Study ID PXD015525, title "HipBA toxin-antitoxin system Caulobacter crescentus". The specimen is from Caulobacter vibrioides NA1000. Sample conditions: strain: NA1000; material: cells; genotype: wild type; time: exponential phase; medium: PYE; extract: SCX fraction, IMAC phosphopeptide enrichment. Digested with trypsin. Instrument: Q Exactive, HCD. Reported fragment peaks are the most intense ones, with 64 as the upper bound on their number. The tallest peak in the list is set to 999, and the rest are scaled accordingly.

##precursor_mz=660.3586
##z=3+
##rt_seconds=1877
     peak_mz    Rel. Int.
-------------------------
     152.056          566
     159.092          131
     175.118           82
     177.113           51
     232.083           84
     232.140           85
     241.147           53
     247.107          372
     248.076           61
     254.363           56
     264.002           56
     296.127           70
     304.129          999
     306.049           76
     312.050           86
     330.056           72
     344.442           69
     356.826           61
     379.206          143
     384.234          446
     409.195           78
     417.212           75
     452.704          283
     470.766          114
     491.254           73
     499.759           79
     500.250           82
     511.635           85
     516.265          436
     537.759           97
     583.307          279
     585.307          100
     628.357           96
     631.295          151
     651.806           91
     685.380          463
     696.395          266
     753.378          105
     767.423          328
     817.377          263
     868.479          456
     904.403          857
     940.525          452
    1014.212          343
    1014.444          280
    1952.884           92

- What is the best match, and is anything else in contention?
  RQVPFGPDTLTALFSTTK
Estimated confidence: secure, 99%
Competing matches: none

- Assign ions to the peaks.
  232.140 b4-H2O++, 241.147 b4++, 384.234 b3, 499.759 b9++, 583.307 y5, 628.357 b5, 685.380 b6, 696.395 y6, 767.423 y7, 868.479 y8

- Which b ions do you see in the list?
  b3, b4, b5, b6 and b9.

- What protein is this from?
  Beta-lactamase class C family protein (CCNA_00255, A0A0H3C4U3), residues 54 to 71.

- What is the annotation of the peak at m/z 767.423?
  The peak at m/z 767.423 belongs to y7, i.e. the last 7 residues (ALFSTTK), charge 1+.